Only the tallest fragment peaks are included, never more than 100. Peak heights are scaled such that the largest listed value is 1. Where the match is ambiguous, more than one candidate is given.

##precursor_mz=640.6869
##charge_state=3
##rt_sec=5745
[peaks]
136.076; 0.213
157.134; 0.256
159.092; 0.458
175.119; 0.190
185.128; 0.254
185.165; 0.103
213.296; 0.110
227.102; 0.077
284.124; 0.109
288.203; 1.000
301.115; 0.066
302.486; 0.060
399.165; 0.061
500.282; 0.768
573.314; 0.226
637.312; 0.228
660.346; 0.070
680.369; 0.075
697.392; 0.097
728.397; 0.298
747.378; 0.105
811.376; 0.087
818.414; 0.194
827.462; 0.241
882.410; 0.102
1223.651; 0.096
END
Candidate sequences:
1) ALLEGNVPEGLVIDPDLR [0.90]
Theoretical neutral mass: 1919.0364 Da | Intensity explained: 64% | Bonds covered: 7 of 17 | Observed mass: 1919.039 Da | Residues the ladder does not order: A1-L2, L3-V7, P8-L11, I13-D14, P15-D16
Peak labels: 175.119: y1, 288.203: y2, 500.282: y4, 728.397: y6, 827.462: y7, 1223.651: y11, 185.128: b2, 697.392: b7, 680.369: b7-NH3, 157.134: a2, 227.102: int PE, 284.124: int PEG, 301.115: int EGN

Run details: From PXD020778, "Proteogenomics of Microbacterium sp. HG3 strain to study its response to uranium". Organism(s): Microbacterium sp. The sample: strain: HG3. Protease used: trypsin. Tandem mass spectra were obtained on Q Exactive HF.